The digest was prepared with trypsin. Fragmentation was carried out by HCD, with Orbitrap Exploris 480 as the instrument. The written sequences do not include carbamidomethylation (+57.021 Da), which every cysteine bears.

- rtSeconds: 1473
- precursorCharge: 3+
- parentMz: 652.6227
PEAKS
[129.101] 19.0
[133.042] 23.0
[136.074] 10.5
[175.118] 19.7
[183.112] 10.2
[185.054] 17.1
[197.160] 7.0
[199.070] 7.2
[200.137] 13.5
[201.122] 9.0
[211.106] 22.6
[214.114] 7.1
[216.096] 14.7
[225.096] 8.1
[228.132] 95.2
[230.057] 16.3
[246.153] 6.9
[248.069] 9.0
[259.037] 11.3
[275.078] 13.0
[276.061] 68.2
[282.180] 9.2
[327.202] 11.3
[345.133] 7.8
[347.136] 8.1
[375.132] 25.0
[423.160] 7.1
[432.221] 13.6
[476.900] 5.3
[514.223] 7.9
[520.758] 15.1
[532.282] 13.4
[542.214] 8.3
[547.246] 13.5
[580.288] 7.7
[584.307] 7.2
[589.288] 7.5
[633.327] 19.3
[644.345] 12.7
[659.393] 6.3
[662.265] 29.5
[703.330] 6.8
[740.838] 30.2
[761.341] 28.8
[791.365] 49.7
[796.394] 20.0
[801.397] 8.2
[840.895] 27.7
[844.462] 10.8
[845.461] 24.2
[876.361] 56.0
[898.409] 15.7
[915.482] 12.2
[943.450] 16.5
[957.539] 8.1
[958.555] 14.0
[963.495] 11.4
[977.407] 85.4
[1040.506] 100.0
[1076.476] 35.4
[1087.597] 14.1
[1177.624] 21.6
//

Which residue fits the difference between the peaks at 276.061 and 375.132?
The separation is 99.071, consistent with valine (V) at residue mass 99.068.

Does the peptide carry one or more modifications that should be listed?
Modifications to report: none.

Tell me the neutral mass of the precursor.
Subtract 1.00728 from the m/z and multiply the result by 3: 1954.846 Da.

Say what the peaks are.
y1 +R 175.118
y5 532.282
y6 +T 633.327
y7 +Y 796.394
y8 +F 943.450
y9 +P 1040.506
y9++ 520.758
y10++ +H 589.288
y13++ +SES 740.838
y14++ +T 791.365
y15++ +V 840.895
y16++ +D 898.409
b2 +CD 276.061
b3 +V 375.132
b11++ 662.265
y10-H2O++ 580.288
a1 133.042
a2 248.069
a3 347.136
int VT-H2O 183.112
int VT 201.122
int SH 225.096
immonium Y 136.074

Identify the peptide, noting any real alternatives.
CDVTSESHPFYTGAQTR
Estimated probability: 99%
Close rivals: none close